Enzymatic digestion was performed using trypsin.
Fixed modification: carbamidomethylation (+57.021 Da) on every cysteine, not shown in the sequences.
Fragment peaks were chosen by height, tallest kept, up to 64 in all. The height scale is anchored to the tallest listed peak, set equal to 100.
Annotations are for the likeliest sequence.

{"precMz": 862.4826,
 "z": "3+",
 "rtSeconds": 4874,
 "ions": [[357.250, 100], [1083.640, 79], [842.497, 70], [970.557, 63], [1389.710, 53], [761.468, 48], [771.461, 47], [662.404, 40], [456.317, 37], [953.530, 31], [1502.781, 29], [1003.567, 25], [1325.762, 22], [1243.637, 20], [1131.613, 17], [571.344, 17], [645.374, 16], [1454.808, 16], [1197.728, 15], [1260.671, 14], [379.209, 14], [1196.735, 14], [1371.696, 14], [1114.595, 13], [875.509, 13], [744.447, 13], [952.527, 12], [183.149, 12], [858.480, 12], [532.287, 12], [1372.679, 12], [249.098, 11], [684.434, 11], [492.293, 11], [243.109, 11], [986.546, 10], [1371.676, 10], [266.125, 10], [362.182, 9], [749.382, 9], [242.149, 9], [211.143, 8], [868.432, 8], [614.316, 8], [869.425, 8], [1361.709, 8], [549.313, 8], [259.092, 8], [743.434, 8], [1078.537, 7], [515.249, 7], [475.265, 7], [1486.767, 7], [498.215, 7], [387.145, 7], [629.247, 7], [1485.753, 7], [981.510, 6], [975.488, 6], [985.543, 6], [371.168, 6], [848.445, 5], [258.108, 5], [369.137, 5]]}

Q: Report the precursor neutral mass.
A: 2584.426 Da, which is the difference m/z − 1.00728 multiplied by 3.

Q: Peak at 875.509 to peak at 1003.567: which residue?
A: Difference 128.058, in line with glutamine (Q) (residue mass 128.059).

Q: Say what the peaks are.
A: int. PI-CO 183.15, int. PI 211.14, int. IQ 242.15, int. NQ 243.11, b2-NH3 249.10, int. QE 258.11, int. EE 259.09, b2 266.13, y3 357.25, b3-NH3 362.18, int. NQQ 371.17, b3 379.21, y4 456.32, b4-NH3 475.27, b4 492.29, b5-NH3 532.29, b5 549.31, y5 571.34, b6-NH3 645.37, b6 662.40, y6 684.43, b7-NH3 744.45, b7 761.47, y7 771.46, y8 842.50, b8-NH3 858.48, b8 875.51, y9-NH3 953.53, y9 970.56, b9-NH3 986.55, b9 1003.57, y10 1083.64, b10-NH3 1114.60, b11-NH3 1243.64, b11 1260.67, y12 1325.76, a12 1361.71, b12-H2O 1371.70, b12-NH3 1372.68, b12 1389.71, y13 1454.81

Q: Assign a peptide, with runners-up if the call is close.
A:
1. QHILGLVNQQEEIIQASLDVPIK (99%)

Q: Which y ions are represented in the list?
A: y3, y4, y5, y6, y7, y8, y9, y10, y12 and y13.

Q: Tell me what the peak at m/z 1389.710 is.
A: The ion at m/z 1389.710 is b12, corresponding to the first 12 residues (QHILGLVNQQEE), charge 1+.